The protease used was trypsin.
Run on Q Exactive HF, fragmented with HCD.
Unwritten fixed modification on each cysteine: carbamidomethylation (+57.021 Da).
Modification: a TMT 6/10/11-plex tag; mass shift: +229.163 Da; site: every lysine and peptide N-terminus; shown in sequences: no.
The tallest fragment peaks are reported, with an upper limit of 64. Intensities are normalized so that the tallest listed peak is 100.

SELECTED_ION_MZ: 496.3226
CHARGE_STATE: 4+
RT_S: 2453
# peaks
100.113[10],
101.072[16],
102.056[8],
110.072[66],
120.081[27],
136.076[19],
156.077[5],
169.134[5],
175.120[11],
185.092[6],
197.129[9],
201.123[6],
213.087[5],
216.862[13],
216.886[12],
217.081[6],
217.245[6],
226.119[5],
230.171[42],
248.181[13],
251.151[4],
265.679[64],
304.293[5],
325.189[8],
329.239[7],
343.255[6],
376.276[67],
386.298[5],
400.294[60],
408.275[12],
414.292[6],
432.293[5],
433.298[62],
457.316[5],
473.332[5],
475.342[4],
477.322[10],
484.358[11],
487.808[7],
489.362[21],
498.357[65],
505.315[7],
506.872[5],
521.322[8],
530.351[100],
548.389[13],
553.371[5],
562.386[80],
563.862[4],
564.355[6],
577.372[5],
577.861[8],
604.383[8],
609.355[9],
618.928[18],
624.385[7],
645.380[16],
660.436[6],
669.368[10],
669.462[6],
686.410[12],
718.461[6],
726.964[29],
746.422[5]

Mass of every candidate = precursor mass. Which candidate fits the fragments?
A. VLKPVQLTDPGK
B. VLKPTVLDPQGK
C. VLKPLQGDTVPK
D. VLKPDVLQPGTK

VLKPVQLTDPGK, candidate A. The b and y ion matches total 12 for A, 4 for B, 4 for C and 4 for D.

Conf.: 0.99
Peak annotations: y1 at 376.276 | y2 at 433.298 | y3 at 530.351 | y3++ at 265.679 | y4 at 645.380 | y5 at 746.422 | b1 at 329.239 | b3++ at 400.294 | b5++ at 498.357 | b6++ at 562.386 | b7++ at 618.928 | b9++ at 726.964 | PV-CO internal at 169.134 | DP-CO internal at 185.092 | PV internal at 197.129 | DP internal at 213.087 | TD internal at 217.081 | PVQ internal at 325.189 | Q immonium at 101.072 | cleaved tag at 230.171